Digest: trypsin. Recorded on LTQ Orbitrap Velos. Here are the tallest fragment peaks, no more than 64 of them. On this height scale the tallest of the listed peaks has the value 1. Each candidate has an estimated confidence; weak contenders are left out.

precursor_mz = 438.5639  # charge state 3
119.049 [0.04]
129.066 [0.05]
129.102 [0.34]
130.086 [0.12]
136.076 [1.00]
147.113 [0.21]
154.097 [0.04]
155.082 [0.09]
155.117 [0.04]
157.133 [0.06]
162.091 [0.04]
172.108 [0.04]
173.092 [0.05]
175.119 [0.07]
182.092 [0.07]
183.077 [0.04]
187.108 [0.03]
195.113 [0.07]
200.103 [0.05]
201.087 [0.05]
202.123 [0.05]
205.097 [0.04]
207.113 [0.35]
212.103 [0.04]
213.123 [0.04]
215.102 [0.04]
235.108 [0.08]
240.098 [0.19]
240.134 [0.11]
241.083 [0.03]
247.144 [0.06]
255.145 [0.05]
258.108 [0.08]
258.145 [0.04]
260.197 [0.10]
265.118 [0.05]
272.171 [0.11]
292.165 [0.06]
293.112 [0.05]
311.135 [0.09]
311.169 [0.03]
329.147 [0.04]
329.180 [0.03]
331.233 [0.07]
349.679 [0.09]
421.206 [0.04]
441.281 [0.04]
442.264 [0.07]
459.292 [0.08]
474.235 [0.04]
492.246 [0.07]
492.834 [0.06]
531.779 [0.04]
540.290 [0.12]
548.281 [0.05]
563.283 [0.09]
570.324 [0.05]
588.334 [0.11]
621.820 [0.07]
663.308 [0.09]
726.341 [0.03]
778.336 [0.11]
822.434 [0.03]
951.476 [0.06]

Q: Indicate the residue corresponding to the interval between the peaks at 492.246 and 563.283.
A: It works out to 71.037, which fits alanine (A) (residue mass 71.037).

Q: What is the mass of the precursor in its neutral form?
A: 1312.670 Da; that is (m/z − 1.00728) times 3.

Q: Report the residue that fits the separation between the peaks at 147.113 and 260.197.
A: The spacing comes out at 113.084. That corresponds to leucine or isoleucine (L/I), residue mass 113.084.

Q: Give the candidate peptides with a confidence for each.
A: AYKEAYEQALK
Estimated confidence: very high

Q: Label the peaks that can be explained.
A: {"imm. Y": 136.076, "a2": 207.113, "y1-H2O": 129.102, "y1": 147.113, "internal EQ-H2O": 240.098, "y1-NH3": 130.086, "y9^2": 540.290, "internal KE-H2O": 240.134, "y5": 588.334, "y2": 260.197, "internal EQA-H2O": 311.135, "b5": 563.283, "b2": 235.108, "y4": 459.292, "internal EQ": 258.108, "y3": 331.233, "b4": 492.246, "y4-NH3": 442.264, "y10^2": 621.820, "y8": 951.476, "internal YK": 292.165, "y5-H2O": 570.324, "internal EA": 201.087, "internal YE": 293.112, "internal QA": 200.103, "internal EA-CO": 173.092, "internal YE-CO": 265.118, "internal EQA": 329.147, "internal QA-CO": 172.108, "y4-H2O": 441.281, "y9-NH3^2": 531.779, "internal EA-H2O": 183.077, "internal KE": 258.145, "b4-H2O": 474.235, "internal YKE": 421.206, "b6": 726.341, "internal KEA": 329.180, "internal KEA-H2O": 311.169, "y7": 822.434}

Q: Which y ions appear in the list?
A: y1, y2, y3, y4, y5, y7, y8, y9 and y10.